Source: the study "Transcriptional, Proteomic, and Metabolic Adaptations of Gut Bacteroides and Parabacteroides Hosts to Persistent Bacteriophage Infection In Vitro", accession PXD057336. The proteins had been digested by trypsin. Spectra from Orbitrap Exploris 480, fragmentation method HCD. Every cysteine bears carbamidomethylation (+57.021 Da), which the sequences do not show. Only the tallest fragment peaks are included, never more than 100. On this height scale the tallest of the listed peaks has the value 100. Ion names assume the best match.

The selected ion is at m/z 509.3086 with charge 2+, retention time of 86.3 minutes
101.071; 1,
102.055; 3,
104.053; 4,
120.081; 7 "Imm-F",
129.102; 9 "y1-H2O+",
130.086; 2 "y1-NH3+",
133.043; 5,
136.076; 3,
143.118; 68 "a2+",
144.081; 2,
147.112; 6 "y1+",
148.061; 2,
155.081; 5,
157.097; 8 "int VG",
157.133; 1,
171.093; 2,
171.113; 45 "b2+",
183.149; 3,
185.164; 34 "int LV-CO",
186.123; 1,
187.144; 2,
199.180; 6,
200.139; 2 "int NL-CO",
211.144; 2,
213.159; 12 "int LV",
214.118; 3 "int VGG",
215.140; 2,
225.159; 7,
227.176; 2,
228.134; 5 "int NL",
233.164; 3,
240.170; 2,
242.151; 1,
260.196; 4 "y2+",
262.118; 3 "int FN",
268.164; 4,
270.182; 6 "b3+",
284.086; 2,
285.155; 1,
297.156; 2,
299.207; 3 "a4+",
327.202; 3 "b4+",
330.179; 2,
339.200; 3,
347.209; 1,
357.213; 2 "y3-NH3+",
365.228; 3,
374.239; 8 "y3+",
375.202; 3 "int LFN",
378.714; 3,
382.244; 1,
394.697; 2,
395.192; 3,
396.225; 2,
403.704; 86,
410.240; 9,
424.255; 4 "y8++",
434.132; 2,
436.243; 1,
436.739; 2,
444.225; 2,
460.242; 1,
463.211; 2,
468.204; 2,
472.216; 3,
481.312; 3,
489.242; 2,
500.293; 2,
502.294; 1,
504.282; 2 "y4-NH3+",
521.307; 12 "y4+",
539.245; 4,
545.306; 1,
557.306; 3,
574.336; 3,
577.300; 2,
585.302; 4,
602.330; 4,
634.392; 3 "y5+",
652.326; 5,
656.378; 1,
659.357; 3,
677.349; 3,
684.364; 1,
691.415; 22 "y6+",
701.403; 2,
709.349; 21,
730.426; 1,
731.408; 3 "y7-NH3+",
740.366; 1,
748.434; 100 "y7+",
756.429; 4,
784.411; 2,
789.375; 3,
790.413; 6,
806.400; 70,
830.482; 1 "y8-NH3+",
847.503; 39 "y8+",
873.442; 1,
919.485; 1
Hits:
  GLVGGLFNLK | 0.99
PTMs: none | Chemical formula: C48H80N12O12 | Calculated mass: 1016.6019 Da | Precursor mass error: +0.8 ppm | Bond coverage: 8 of 9 | Measured neutral mass: 1016.603 Da | Residues the ladder does not order: G1-L2